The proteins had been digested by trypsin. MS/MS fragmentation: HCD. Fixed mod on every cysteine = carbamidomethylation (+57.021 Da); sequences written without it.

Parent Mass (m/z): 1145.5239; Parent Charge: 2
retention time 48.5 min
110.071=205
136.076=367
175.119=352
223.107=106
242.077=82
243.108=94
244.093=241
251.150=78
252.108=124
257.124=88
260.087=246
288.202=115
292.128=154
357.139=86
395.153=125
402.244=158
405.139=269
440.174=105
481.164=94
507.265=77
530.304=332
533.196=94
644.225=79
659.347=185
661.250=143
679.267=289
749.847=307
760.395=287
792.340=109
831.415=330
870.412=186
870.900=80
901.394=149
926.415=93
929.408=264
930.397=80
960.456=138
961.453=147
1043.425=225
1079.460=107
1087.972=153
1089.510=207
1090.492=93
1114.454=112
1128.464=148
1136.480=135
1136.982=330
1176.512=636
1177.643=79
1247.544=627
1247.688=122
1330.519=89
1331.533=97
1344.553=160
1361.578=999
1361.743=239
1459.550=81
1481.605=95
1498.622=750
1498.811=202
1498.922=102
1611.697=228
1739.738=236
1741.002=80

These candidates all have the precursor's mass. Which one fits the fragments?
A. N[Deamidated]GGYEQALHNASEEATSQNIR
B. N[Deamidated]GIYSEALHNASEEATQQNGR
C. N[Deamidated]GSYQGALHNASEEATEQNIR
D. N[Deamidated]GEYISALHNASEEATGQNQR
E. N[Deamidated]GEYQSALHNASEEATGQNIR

The answer is C.

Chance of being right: 0.99
What each peak is:
| m/z | ion |
|---|---|
| 110.071 | H immonium |
| 136.076 | Y immonium |
| 175.119 | y1+ |
| 242.077 | b3-H2O+ |
| 257.124 | internal-QGA |
| 260.087 | b3+ |
| 288.202 | y2+ |
| 402.244 | y3+ |
| 405.139 | b4-H2O+ |
| 530.304 | y4+ |
| 533.196 | b5-H2O+ |
| 659.347 | y5+ |
| 661.250 | b7-H2O+ |
| 679.267 | b7+ |
| 749.847 | y13++ |
| 760.395 | y6+ |
| 792.340 | b8+ |
| 831.415 | y7+ |
| 870.412 | y16++ |
| 929.408 | b9+ |
| 960.456 | y8+ |
| 961.453 | y8+ 13C |
| 1089.510 | y9+ |